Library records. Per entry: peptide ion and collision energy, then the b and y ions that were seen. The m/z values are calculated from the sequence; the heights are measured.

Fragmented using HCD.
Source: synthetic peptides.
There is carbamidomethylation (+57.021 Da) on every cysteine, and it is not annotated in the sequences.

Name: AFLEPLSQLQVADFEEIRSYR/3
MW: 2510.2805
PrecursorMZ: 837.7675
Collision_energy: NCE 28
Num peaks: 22
175.119 2 y1
219.113 22 b2
332.197 13 b3
347.703 1 y5^2
461.239 4 b4
550.280 4 y8^2
607.794 1 y9^2
643.312 3 y10^2
692.846 3 y11^2
694.399 1 y5
756.876 7 y12^2
813.418 9 y13^2
877.447 6 y14^2
920.963 17 y15^2
952.485 3 y7
977.505 6 y16^2
1026.031 100 y17^2
1087.560 2 b19^2
1090.553 17 y18^2
1099.553 5 y8
1147.095 10 y19^2
1220.629 1 y20^2

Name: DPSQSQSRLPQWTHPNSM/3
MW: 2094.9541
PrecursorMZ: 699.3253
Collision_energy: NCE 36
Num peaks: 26
150.058 10 y1
213.087 44 b2
237.090 13 y2
300.119 31 b3
351.133 15 y3
428.178 8 b4
443.704 7 b8^2
448.186 100 y4
500.246 1 b9^2
515.210 3 b5
548.773 1 b10^2
549.245 5 y9^2
585.245 13 y5
612.802 2 b11^2
683.838 3 y11^2
686.293 7 y6
727.354 8 y12^2
791.383 5 y13^2
824.895 4 b14^2
834.899 22 y14^2
872.372 6 y7
886.401 4 b8
898.928 8 y15^2
942.445 17 y16^2
999.485 3 b9
1097.483 7 y9

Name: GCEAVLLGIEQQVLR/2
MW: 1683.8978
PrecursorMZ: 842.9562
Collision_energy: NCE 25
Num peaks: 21
175.119 9 y1
218.059 9 b2
288.203 9 y2
347.102 9 b3
387.271 5 y3
418.139 19 b4
515.330 5 y4
517.208 23 b5
630.292 30 b6
643.389 10 y5
743.376 31 b7
772.431 29 y6
800.397 11 b8
885.515 17 y7
913.481 9 b9
942.537 100 y8
1042.524 2 b10
1055.621 40 y9
1168.705 35 y10
1267.773 7 y11
1338.810 3 y12

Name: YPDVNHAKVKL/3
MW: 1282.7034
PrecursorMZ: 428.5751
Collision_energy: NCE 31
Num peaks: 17
132.102 21 y1
260.197 75 y2
261.123 5 b2
348.232 12 y6^2
359.265 15 y3
363.664 5 b6^2
405.253 15 y7^2
454.787 24 y8^2
487.360 24 y4
512.301 63 y9^2
558.397 34 y5
560.827 100 y10^2
589.262 6 b5
695.456 18 y6
809.499 21 y7
908.568 9 y8
1023.595 10 y9